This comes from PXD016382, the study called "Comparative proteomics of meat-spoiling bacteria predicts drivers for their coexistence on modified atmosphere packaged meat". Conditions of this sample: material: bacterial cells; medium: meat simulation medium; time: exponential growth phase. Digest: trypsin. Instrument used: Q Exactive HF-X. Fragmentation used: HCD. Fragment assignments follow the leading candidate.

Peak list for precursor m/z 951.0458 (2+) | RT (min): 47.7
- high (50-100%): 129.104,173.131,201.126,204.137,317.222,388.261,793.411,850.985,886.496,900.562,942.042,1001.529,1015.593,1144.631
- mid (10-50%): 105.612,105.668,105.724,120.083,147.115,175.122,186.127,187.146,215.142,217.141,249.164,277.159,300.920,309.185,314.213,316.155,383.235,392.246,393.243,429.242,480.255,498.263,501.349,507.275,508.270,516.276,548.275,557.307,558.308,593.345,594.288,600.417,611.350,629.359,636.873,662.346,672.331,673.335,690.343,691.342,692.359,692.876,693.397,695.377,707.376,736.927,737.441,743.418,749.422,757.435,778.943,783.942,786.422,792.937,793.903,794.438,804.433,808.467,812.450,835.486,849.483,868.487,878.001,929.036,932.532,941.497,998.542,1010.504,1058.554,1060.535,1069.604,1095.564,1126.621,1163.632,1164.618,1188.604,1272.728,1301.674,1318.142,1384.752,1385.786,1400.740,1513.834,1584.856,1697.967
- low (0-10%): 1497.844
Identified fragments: 147.115 [y1 +K] | 204.137 [y2 +G] | 317.222 [y3 +I] | 388.261 [y4 +A] | 501.349 [y5 +I] | 600.417 [y6 +V] | 900.562 [y9 +GKD] | 1015.593 [y10 +N[Deamidated]] | 1144.631 [y11 +E] | 1272.728 [y12 +K] | 636.873 [y12^2] | 736.927 [y14^2 +SL] | 794.438 [y15^2 +D] | 850.985 [y16^2 +L] | 201.126 [b2 +TV] | 314.213 [b3 +L] | 429.242 [b4 +D] | 516.276 [b5 +S] | 629.359 [b6 +L] | 886.496 [b8 +KE] | 1001.529 [b9 +N[Deamidated]] | 1058.554 [b10 +G] | 1301.674 [b12 +KD] | 1400.740 [b13 +V] | 1513.834 [b14 +I] | 1584.856 [b15 +A] | 792.937 [b15^2] | 1697.967 [b16 +I] | 849.483 [b16^2] | 878.001 [b17^2 +G] | 129.104 [y1-H2O] | 186.127 [y2-H2O] | 1126.621 [y11-H2O] | 498.263 [b5-H2O] | 611.350 [b6-H2O] | 868.487 [b8-H2O] | 692.359 [b13-NH3^2] | 783.942 [b15-H2O^2] | 173.131 [a2] | 942.042 [precursor-H2O^2] | 316.155 [int. LDS]
Plausible peptides: {"TVLDSLKEN[Deamidated]GKDVIAIGK": "very strong, 99%"}
Mods: deamidation on N9
Elemental formula: C83H145N21O29
Calculated monoisotopic mass: 1900.0517 Da
Precursor mass error: +13.3 ppm
Observed mass: 1900.077 Da